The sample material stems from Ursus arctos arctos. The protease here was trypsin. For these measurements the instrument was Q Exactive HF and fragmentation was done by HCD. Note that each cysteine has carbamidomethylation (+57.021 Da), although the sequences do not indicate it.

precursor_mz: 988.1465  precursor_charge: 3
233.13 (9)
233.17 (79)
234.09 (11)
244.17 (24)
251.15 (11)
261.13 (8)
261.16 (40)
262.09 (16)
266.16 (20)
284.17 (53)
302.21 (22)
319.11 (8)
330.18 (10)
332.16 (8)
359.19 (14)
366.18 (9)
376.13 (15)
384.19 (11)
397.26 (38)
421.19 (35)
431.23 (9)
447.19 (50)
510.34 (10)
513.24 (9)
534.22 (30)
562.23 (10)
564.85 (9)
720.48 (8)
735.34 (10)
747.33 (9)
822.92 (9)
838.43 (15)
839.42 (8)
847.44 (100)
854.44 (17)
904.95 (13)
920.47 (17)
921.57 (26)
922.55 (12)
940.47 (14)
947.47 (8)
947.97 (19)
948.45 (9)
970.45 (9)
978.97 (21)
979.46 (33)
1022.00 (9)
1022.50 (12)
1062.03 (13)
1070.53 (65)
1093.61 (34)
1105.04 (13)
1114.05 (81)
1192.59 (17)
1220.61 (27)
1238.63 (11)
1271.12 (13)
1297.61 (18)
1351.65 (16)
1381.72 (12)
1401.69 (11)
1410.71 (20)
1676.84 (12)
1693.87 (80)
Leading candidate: FLCTGGVSPYADPNTCKGDSGGPLIIHK picked at isotope +1
Confidence: 0.99
Mods: only the fixed ones
Bonds covered: 15 of 27
Fragment matches:
233.13 (9) "?"
233.17 (79) "a2"
234.09 (11) "CT-CO internal"
244.17 (24) "?"
251.15 (11) "IH internal"
261.13 (8) "?"
261.16 (40) "b2"
262.09 (16) "CT internal"
266.16 (20) "y2-H2O"
284.17 (53) "y2"
302.21 (22) "?"
319.11 (8) "CTG internal"
330.18 (10) "?"
332.16 (8) "PYA internal"
359.19 (14) "?"
366.18 (9) "?"
376.13 (15) "NTC internal"
384.19 (11) "?"
397.26 (38) "y3"
421.19 (35) "b3"
431.23 (9) "?"
447.19 (50) "PYAD internal"
510.34 (10) "y4"
513.24 (9) "?"
534.22 (30) "?"
562.23 (10) "?"
564.85 (9) "?"
720.48 (8) "y6"
735.34 (10) "b7"
747.33 (9) "?"
822.92 (9) "?"
838.43 (15) "y16-H2O^2"
839.42 (8) "?"
847.44 (100) "y16^2"
854.44 (17) "?"
904.95 (13) "y17^2"
920.47 (17) "?"
921.57 (26) "?"
922.55 (12) "?"
940.47 (14) "y18^2"
947.47 (8) "?"
947.97 (19) "?"
948.45 (9) "?"
970.45 (9) "?"
978.97 (21) "?"
979.46 (33) "?"
1022.00 (9) "y19^2"
1022.50 (12) "y19^2 isotope"
1062.03 (13) "y20-NH3^2"
1070.53 (65) "y20^2"
1093.61 (34) "y11"
1105.04 (13) "y21-H2O^2"
1114.05 (81) "y21^2"
1192.59 (17) "?"
1220.61 (27) "y24^2"
1238.63 (11) "?"
1271.12 (13) "y25^2"
1297.61 (18) "?"
1351.65 (16) "?"
1381.72 (12) "y13"
1401.69 (11) "?"
1410.71 (20) "?"
1676.84 (12) "y16-NH3"
1693.87 (80) "y16"